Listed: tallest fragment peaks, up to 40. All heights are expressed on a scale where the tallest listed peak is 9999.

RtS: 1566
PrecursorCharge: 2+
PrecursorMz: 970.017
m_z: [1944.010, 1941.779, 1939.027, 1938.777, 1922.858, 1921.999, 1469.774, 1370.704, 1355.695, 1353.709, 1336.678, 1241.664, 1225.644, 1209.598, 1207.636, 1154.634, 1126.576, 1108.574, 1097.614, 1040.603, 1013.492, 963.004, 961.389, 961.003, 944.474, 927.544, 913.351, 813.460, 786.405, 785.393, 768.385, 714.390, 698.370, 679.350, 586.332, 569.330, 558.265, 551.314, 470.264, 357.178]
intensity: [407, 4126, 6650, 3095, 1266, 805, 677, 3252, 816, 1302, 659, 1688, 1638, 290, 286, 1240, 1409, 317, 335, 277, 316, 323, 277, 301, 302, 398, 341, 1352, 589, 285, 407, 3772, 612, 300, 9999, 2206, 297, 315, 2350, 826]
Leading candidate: VKDQGSVVPESLKDQGPR, 0.60; else TAEREQVSLRAWSLHR, 0.05
Neutral mass: 1938.019 Da
Fragment annotation (first sequence):
- 714.390: b7
- 813.460: b8
- 961.003: parent-H2O++
- 1108.574: b11-H2O
- 1126.576: b11
- 1207.636: y11-H2O
- 1225.644: y11
- 1939.027: parent

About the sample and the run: Organism(s): Homo sapiens. Digest: trypsin. The data come from maXis.